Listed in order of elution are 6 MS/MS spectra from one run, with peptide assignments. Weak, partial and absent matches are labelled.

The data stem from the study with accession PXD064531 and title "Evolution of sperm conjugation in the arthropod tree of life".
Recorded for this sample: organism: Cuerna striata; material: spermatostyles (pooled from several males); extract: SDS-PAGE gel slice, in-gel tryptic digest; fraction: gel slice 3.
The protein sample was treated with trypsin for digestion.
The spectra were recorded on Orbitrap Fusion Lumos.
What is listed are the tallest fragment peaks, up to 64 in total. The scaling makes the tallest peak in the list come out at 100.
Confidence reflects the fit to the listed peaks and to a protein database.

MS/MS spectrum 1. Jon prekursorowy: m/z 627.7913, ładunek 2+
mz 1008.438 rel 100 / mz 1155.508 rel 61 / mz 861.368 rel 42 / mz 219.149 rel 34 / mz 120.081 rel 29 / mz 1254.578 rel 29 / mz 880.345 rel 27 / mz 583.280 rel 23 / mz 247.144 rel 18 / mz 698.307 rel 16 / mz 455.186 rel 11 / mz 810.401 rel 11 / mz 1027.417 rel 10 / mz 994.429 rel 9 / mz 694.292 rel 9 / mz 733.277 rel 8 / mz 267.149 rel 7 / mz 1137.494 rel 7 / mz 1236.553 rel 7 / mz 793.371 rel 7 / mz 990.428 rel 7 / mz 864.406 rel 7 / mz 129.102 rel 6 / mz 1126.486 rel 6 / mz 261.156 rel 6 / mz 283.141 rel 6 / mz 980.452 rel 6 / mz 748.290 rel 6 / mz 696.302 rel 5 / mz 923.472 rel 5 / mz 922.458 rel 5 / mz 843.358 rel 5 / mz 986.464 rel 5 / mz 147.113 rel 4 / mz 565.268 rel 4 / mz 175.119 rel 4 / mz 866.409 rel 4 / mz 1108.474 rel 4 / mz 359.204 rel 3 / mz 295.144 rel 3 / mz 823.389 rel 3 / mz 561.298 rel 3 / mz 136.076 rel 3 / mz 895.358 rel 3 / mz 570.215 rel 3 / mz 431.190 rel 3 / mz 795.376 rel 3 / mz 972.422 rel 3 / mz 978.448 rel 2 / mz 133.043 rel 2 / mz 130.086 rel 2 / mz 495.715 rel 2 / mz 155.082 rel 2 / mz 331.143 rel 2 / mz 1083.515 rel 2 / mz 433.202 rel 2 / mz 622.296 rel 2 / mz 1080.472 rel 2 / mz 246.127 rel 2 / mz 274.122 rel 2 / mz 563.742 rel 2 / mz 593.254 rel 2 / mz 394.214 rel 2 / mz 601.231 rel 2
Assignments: 147.113 y1 +K; 261.156 y3 +GG; 433.202 y5 +GD; 561.298 y6 +K; 698.307 y7 +D(+21.98); 861.368 y8 +Y; 431.190 y8^2; 1008.438 y9 +F; 1155.508 y10 +F; 247.144 b2 +VF; 394.214 b3 +F; 694.292 b5 +YD(+21.98); 994.429 b8 +KGD; 1108.474 b10 +GG; 129.102 y1-H2O; 130.086 y1-NH3; 843.358 y8-H2O; 990.428 y9-H2O; 495.715 y9-H2O^2; 1137.494 y10-H2O; 219.149 a2; 1080.472 a10; 1254.578 p; 267.149 internal-FF-CO; 295.144 internal-FF; 120.081 imm F; 136.076 imm Y
Proposed peptide: VFFYDKGDGGK, carrying a sodium ion in place of a proton (+21.982 Da) at an undetermined site
Assignment confidence: 0.90
Protein: Cytosol aminopeptidase domain-containing protein (g.27273, A0A1B6GLC1)
Precursor neutral mass: 1253.568 Da

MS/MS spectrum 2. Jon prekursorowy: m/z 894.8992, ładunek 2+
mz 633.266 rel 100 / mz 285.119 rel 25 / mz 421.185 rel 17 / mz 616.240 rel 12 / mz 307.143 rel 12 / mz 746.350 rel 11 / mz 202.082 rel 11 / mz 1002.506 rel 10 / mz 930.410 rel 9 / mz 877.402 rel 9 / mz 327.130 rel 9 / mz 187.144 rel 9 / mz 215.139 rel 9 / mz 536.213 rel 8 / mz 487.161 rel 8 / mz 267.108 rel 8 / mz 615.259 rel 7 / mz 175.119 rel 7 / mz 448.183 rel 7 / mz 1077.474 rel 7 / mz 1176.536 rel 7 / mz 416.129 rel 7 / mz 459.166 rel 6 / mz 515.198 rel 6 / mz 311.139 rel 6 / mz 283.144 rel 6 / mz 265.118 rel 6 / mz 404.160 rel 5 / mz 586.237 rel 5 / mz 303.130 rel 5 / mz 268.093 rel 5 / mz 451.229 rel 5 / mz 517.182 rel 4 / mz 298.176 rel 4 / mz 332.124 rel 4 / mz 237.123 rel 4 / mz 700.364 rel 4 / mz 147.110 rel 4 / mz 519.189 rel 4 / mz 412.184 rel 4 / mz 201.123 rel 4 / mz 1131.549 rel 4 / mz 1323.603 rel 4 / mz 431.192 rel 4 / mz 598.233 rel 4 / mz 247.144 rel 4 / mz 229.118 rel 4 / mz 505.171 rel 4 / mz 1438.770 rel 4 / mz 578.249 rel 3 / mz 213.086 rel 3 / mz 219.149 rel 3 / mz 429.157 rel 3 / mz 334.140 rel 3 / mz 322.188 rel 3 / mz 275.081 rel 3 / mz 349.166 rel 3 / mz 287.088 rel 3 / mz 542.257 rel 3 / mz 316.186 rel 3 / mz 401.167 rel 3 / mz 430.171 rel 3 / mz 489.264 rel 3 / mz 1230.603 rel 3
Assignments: 307.143 y2 +C(+57.02)K; 421.185 y3 +N; 536.213 y4 +D; 633.266 y5 +P; 746.350 y6 +I; 1077.474 y8 +EW(+15.99); 1176.536 y9 +V; 1323.603 y10 +F; 202.082 b2 +NS; 303.130 b3 +T; 404.160 y3-NH3; 519.189 y4-NH3; 615.259 y5-H2O; 616.240 y5-NH3; 930.410 y7-H2O; 285.119 b3-H2O; 448.183 b4-H2O; 201.123 internal-VE-CO; 213.086 internal-PD; 219.149 internal-FV-CO; 229.118 internal-VE; 237.123 internal-TY-CO; 247.144 internal-FV; 265.118 internal-TY; 275.081 internal-NC(+57.02); 283.144 internal-YF-CO; 311.139 internal-YF; 327.130 internal-PDN; 332.124 internal-EW(+15.99); 412.184 internal-TYF; 431.192 internal-VEW(+15.99); 487.161 internal-PDNC(+57.02); 542.257 internal-EW(+15.99)IP
Proposed peptide: NSTYFVEW(+15.99)IPDNC(+57.02)K
Assignment confidence: 0.75
Precursor neutral mass: 1787.784 Da

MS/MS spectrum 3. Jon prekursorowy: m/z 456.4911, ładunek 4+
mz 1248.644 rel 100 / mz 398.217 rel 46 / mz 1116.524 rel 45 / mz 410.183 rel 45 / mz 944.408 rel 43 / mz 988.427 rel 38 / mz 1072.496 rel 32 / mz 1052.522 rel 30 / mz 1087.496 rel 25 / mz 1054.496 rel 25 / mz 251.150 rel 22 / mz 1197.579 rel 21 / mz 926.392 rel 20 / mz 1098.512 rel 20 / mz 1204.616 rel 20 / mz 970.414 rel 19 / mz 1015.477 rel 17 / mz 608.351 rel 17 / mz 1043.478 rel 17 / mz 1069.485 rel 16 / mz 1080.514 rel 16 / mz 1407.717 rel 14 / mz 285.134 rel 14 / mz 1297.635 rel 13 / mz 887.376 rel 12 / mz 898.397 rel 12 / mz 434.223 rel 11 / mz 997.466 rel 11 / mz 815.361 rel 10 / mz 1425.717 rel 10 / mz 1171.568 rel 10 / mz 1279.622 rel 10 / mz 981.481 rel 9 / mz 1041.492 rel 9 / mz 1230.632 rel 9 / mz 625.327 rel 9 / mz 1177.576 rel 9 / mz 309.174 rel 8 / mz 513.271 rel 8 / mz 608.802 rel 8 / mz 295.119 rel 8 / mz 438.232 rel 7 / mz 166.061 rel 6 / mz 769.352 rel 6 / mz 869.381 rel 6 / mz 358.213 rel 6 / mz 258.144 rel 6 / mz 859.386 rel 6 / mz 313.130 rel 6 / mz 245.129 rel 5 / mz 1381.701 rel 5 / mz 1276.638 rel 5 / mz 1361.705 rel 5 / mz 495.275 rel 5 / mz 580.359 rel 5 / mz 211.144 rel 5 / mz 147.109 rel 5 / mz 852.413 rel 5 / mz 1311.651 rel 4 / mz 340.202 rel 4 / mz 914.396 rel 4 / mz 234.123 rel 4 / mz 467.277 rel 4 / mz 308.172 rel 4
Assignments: none
Proposed peptide: no peptide assigned
Precursor neutral mass: 1821.935 Da

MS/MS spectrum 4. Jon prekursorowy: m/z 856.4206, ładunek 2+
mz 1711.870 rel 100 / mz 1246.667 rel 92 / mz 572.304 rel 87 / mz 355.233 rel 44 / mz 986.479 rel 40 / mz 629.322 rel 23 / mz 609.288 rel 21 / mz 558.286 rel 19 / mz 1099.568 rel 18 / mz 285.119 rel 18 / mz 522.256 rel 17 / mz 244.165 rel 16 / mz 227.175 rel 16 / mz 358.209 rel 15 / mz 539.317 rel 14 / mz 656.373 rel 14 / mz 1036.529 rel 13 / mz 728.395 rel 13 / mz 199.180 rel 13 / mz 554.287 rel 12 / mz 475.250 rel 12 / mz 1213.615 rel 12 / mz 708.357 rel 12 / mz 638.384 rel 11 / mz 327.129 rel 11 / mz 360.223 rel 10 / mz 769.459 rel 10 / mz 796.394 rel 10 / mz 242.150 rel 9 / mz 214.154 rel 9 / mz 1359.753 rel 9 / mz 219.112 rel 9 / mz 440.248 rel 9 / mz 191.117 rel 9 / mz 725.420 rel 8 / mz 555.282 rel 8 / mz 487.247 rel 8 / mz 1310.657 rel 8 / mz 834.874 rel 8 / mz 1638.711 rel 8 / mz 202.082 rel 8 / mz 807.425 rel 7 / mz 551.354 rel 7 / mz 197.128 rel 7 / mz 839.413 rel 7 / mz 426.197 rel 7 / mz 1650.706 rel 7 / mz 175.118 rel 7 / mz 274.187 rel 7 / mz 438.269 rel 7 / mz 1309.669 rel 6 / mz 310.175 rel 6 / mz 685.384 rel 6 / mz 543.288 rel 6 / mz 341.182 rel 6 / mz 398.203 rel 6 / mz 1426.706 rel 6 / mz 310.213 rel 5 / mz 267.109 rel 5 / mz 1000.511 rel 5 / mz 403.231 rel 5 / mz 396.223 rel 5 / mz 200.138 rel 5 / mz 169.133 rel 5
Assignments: 360.223 y3 +NVK; 475.250 y4 +N(+0.98); 572.304 y5 +P; 685.384 y6 +I; 1000.511 y8 +EW; 1099.568 y9 +V; 202.082 b2 +NS; 555.282 y5-NH3; 285.119 b3-H2O; 327.129 internal-PN(+0.98)N; 426.197 internal-PN(+0.98)NV
Proposed peptide: NSTYFVEWIPN(+0.98)NVK
Assignment confidence: 0.90
Formula: C80H114N18O24
Precursor mass error: +0.8 ppm
Intensity explained: 20%
Precursor neutral mass: 1710.827 Da

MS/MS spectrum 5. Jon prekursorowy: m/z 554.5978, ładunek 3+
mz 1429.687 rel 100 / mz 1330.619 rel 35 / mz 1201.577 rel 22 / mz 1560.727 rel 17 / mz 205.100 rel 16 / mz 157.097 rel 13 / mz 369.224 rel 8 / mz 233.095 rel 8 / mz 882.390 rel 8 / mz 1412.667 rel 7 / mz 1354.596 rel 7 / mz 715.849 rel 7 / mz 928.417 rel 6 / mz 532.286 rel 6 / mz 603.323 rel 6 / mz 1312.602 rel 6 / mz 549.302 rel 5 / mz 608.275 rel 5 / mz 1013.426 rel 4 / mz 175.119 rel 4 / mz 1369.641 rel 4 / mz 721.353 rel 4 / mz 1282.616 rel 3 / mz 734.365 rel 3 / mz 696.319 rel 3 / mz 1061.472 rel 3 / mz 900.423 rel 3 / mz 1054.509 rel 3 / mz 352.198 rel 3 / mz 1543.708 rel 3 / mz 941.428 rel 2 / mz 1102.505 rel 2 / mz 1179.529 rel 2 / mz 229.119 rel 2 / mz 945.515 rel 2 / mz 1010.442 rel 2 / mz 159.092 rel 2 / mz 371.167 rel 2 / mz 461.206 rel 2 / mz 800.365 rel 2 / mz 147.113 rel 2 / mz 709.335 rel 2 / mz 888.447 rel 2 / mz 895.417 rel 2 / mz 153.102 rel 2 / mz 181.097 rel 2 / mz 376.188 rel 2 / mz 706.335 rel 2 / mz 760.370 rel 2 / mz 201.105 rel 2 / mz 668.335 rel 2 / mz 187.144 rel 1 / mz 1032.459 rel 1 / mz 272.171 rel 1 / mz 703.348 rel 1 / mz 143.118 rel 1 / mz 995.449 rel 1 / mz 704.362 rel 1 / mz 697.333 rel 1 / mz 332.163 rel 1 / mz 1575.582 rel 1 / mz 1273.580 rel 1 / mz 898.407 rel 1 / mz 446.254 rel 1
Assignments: none
Proposed peptide: unassigned
Precursor neutral mass: 1660.772 Da

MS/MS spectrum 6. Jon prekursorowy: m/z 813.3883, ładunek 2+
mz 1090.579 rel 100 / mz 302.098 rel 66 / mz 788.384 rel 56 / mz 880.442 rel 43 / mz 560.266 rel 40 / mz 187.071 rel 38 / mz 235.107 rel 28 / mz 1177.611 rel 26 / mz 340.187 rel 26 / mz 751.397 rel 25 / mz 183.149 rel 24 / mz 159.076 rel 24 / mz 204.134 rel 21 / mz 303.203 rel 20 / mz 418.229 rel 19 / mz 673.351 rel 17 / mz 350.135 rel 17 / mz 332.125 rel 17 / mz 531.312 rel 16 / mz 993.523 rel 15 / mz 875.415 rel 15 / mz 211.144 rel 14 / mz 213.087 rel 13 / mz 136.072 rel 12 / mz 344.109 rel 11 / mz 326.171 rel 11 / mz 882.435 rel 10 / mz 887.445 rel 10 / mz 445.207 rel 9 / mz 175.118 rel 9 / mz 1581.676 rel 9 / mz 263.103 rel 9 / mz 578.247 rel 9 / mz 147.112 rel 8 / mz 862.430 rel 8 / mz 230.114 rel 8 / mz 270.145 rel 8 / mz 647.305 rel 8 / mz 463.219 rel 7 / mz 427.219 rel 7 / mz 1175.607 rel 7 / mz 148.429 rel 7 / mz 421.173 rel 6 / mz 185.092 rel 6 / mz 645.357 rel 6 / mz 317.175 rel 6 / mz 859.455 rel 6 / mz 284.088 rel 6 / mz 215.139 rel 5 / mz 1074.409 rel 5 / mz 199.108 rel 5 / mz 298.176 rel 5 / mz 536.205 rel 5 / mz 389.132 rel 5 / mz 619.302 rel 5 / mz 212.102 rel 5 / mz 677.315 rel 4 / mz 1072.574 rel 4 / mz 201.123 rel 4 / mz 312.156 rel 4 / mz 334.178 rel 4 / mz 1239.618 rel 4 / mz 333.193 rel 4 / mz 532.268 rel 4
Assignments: 147.112 y1 +K; 204.134 y2 +G; 303.203 y3 +V; 418.229 y4 +D; 531.312 y5 +L; 880.442 y7 +E(+57.02)Y; 993.523 y8 +I; 1090.579 y9 +P; 1177.611 y10 +S; 187.071 b2 +DA; 302.098 b3 +D; 862.430 y7-H2O; 1072.574 y9-H2O; 284.088 b3-H2O; 159.076 a2; 183.149 internal-PI-CO; 185.092 internal-SP; 211.144 internal-PI; 235.107 internal-FS; 263.103 internal-DF; 298.176 internal-SPI; 332.125 internal-E(+57.02)Y-H2O; 350.135 internal-E(+57.02)Y; 421.173 internal-ADFS; 445.207 internal-IE(+57.02)Y-H2O; 463.219 internal-IE(+57.02)Y; 578.247 internal-E(+57.02)YLD; 673.351 internal-PIE(+57.02)YL; 788.384 internal-PIE(+57.02)YLD
Proposed peptide: DADFSPIE(+57.02)YLDVGK
Assignment confidence: 0.25
Precursor neutral mass: 1624.762 Da